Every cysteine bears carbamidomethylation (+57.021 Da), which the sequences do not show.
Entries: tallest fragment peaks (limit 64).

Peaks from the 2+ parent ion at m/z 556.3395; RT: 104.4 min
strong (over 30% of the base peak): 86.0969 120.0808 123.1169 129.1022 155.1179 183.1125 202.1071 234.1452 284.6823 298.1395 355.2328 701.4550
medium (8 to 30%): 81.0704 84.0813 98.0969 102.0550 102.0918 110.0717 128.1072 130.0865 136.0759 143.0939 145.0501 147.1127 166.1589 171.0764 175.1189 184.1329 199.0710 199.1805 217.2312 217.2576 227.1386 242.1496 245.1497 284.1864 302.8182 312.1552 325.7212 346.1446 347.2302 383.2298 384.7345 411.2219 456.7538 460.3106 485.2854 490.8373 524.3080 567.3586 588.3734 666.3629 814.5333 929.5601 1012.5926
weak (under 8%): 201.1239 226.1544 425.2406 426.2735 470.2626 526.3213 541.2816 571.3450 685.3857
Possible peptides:
1. [+26.0157]-VGDIIQIISK, probability 80%
Observed mass: 1110.664 Da
Assigned peaks: 84.0813 -> immonium K-NH3, 86.0969 -> immonium L/I, 98.0969 -> a1, 129.1022 -> y1-H2O, 130.0865 -> y1-NH3, 147.1127 -> y1, 155.1179 -> a2, 183.1125 -> b2, 234.1452 -> y2, 298.1395 -> b3, 347.2302 -> y3, 355.2328 -> internal IIQ, 383.2298 -> a4, 411.2219 -> b4, 460.3106 -> y4, 470.2626 -> internal DIIQ, 485.2854 -> y9-NH3^2, 524.3080 -> b5, 571.3450 -> y5-NH3, 588.3734 -> y5, 701.4550 -> y6, 814.5333 -> y7, 929.5601 -> y8

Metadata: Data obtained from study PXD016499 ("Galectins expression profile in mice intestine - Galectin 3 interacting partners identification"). Material from Mus musculus was analysed. Conditions of this sample: strain: C57BL/6; material: jejunum enterocytes. Proteins were digested with trypsin. These are HCD spectra.